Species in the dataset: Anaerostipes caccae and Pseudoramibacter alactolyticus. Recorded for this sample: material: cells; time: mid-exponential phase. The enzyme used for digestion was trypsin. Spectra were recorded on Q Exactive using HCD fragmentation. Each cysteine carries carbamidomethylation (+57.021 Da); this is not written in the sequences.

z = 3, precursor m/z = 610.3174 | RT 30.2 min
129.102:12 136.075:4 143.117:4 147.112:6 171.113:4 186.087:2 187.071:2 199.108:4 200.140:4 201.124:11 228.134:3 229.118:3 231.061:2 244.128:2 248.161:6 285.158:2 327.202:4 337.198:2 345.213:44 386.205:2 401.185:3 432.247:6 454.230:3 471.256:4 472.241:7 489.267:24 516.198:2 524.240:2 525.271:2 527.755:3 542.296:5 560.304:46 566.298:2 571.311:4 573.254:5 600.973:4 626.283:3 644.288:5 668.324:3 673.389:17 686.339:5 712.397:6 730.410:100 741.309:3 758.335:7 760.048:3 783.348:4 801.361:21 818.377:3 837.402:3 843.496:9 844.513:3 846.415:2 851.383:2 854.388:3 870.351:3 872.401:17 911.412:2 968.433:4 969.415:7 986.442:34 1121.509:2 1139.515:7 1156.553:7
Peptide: DLKDVDDANIGLAGSPTK (0.99)
Modifications: none; Matched intensity: 87%; Source protein: Electron transfer flavoprotein small subunit (ANACAC_00252, B0M9N0); Residues: 206-223; Species: Anaerostipes caccae; Precursor neutral mass: 1827.930 Da; Stretches of unproven order: D1-L2, K3-D4
Annotation: 147.112 y1, 248.161 y2, 345.213 y3, 432.247 y4, 489.267 y5, 560.304 y6, 673.389 y7, 337.198 y7^2, 730.410 y8, 843.496 y9, 229.118 b2, 472.241 b4, 571.311 b5, 686.339 b6, 801.361 b7, 401.185 b7^2, 872.401 b8, 986.442 b9, 1156.553 b11, 129.102 y1-H2O, 327.202 y3-H2O, 471.256 y5-H2O, 542.296 y6-H2O, 712.397 y8-H2O, 454.230 b4-H2O, 668.324 b6-H2O, 783.348 b7-H2O, 854.388 b8-H2O, 968.433 b9-H2O, 969.415 b9-NH3, 1139.515 b11-NH3, 201.124 a2, 143.117 int IG-CO, 171.113 int IG, 186.087 int AN, 187.071 int DA, 199.108 int PT, 200.140 int NI-CO, 228.134 int NI, 231.061 int DD, 244.128 int KD, 285.158 int NIG